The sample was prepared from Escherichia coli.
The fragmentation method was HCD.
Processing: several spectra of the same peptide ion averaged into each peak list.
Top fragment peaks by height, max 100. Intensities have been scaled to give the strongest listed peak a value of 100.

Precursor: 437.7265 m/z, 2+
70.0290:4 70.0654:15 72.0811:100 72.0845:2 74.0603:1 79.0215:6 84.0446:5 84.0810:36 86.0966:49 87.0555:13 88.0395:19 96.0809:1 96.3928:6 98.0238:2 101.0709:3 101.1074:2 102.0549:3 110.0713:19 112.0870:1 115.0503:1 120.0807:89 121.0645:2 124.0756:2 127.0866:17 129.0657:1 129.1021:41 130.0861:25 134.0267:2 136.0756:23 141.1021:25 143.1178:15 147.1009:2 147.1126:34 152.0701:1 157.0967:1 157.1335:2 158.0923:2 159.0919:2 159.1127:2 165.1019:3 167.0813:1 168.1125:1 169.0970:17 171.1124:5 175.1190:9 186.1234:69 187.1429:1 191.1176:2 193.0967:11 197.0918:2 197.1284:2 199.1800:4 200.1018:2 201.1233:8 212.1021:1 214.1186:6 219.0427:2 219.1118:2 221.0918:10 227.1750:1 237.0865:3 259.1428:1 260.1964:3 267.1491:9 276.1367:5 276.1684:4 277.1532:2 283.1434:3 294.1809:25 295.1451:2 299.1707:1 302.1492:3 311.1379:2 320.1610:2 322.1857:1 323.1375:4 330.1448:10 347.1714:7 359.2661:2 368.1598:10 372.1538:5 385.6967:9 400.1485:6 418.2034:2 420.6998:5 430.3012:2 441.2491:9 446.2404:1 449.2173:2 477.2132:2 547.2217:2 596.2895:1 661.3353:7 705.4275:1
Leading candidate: NVGYFFK (very strong, 98%)
PTMs: none; Intensity explained: 60%; From protein: Probable cyclic di-GMP phosphodiesterase PdeI (pdeI, P75800); Order not fixed by the main ion series: N1-V2, G3-Y4
Peak labels: y1 147.1126; y2 294.1809; y3 441.2491; y5 661.3353; b2 214.1186; y1-H2O 129.1021; y1-NH3 130.0861; y2-H2O 276.1684; y2-NH3 277.1532; b2-NH3 197.0918; a1 87.0555; a2 186.1234; int(VG) 157.0967; int(GY-CO) 193.0967; int(GY) 221.0918; int(FF-CO) 267.1491; int(YF-CO) 283.1434; int(FF) 295.1451; int(YF) 311.1379; int(VGY) 320.1610; int(GYF) 368.1598; imm V 72.0811; imm K-NH3 84.0810; imm K 101.1074; imm F 120.0807; imm Y 136.0756